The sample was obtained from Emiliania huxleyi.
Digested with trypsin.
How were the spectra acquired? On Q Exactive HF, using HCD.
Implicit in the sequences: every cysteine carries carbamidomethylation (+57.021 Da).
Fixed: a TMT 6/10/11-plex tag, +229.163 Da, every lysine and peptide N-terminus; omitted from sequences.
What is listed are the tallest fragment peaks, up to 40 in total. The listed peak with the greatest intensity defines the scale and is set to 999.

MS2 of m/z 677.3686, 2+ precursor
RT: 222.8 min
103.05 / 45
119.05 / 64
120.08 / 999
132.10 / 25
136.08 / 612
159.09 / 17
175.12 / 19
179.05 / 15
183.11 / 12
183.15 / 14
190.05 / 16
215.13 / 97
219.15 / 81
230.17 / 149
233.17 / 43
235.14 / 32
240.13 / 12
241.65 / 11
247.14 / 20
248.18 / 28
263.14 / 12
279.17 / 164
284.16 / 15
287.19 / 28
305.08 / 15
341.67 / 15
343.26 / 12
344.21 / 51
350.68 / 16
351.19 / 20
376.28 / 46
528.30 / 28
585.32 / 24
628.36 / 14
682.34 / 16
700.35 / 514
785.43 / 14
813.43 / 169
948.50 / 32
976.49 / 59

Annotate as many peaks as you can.
immonium F 120.08
immonium Y 136.08
b6 700.35
b7 813.43
y2 279.17
tag ion 230.17
int(VF-CO) 219.15
b8 976.49
b2 344.21
int(YV-CO) 235.14
a8 948.50
b1 287.19
b4 528.30
y1 132.10
b5 585.32
int(VF) 247.14
b6-H2O 682.34
a7 785.43
int(YV) 263.14

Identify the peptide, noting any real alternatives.
1) GGPSGDLYVFL | 99%

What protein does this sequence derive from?
Uncharacterized protein (EHUX00137_LOCUS43947, A0A7S3TTI2), residues 359 to 369; the same sequence is also encoded elsewhere (other genes: 2).

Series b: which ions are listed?
b1, b2, b4, b5, b6, b7 and b8.

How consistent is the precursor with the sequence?
The theoretical value, m/z 677.3662, yields a relative error of +3.5 ppm.

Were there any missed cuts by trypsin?
Zero.